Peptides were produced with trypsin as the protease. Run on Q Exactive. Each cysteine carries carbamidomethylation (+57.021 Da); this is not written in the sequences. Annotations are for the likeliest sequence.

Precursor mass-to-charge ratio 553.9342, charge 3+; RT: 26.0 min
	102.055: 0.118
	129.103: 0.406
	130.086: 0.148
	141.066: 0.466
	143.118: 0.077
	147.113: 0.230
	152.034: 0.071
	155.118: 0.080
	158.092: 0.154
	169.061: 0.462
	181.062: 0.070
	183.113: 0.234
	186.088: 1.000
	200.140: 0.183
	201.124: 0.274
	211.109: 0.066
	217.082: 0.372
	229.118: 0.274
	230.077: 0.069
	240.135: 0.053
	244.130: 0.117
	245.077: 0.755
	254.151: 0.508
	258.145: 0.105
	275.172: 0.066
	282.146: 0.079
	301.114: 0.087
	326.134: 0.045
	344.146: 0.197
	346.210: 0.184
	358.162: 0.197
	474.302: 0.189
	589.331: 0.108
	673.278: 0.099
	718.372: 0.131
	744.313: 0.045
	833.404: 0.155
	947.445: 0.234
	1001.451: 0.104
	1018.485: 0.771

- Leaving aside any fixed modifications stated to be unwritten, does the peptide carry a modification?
  None.

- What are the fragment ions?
  102.055,imm. E
129.103,y1-18
130.086,y1-17
147.113,y1
158.092,a2
169.061,b2-17
186.088,b2
200.140,internal KA
201.124,internal ID-28
217.082,internal DE-28
229.118,internal ID
230.077,internal ND
244.130,internal DK
245.077,internal DE
258.145,y2-17
275.172,y2
282.146,b3-17
301.114,internal AND
326.134,internal DEV-18
344.146,internal DEV
346.210,y3
358.162,internal IDE
474.302,y4
589.331,y5
718.372,y6
833.404,y7
947.445,y8
1001.451,y9-17
1018.485,y9

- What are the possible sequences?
  ANIDEVANDEDKAQK (0.99)